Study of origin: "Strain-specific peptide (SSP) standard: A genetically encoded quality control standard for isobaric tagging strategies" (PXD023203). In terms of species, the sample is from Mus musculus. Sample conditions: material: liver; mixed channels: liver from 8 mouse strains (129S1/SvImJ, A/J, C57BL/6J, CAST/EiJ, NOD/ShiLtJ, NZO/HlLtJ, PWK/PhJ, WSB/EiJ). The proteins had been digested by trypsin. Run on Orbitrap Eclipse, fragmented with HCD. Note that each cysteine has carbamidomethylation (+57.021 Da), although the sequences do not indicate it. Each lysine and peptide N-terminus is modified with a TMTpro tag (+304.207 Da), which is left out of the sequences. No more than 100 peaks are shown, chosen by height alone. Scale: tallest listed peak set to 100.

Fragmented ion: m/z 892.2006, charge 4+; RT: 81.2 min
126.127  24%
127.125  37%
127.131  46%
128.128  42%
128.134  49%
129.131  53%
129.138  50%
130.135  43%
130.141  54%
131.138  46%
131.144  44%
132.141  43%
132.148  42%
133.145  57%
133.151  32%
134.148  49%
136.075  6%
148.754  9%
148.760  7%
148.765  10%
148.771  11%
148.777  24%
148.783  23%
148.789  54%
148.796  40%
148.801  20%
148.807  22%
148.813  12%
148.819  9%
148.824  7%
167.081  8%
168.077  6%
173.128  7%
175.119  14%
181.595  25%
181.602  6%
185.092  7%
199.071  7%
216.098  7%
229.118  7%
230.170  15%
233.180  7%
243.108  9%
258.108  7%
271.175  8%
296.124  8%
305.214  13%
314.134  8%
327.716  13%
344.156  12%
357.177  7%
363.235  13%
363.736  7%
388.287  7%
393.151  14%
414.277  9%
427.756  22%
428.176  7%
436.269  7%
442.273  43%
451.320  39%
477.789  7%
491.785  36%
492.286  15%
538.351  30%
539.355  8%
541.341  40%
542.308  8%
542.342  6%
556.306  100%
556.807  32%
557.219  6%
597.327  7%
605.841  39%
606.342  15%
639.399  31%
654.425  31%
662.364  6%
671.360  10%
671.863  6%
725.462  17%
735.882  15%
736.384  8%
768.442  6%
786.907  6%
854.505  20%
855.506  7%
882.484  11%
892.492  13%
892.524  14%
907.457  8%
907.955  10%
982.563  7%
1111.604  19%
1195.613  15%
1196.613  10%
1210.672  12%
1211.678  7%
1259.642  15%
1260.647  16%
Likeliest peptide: HVIAEQEVMETNQVESIEPSENETSK, confident
PTMs: only the fixed ones
Monoisotopic mass: 3564.7751 Da
Cleavages seen: 17 of 25
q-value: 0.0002
Observed mass: 3564.773 Da
Fragment annotation:
ion	m/z
reporter ion	126.127
reporter ion	127.125
reporter ion	127.131
reporter ion	128.128
reporter ion	128.134
reporter ion	129.131
reporter ion	129.138
reporter ion	130.135
reporter ion	130.141
reporter ion	131.138
reporter ion	131.144
reporter ion	132.141
reporter ion	132.148
reporter ion	133.145
reporter ion	133.151
reporter ion	134.148
internal-PS-18	167.081
internal-PS	185.092
internal-TN	216.098
internal-EV	229.118
internal-NQ	243.108
internal-EQ	258.108
b2^2+	271.175
internal-EPS-18	296.124
intact tag	305.214
internal-EPS	314.134
b3^2+	327.716
internal-TNQ	344.156
internal-QEV	357.177
b4^2+	363.235
b4^2+ M+1	363.736
a1	414.277
b5^2+	427.756
internal-PSEN	428.176
b1	442.273
y1	451.320
b6^2+	491.785
b6^2+ M+1	492.286
y2	538.351
y2 M+1	539.355
b2	541.341
b2 M+1	542.342
b7^2+	556.306
b7^2+ M+1	556.807
internal-PSENE	557.219
b8-17^2+	597.327
b8^2+	605.841
b8^2+ M+1	606.342
y3	639.399
b3	654.425
b9^2+	671.360
b9^2+ M+1	671.863
b4	725.462
b10^2+	735.882
b10^2+ M+1	736.384
y4	768.442
b5	854.505
b5 M+1	855.506
y5	882.484
b13^2+	907.457
b13^2+ M+1	907.955
b6	982.563
b7	1111.604
y8	1195.613
y8 M+1	1196.613
b8	1210.672
b8 M+1	1211.678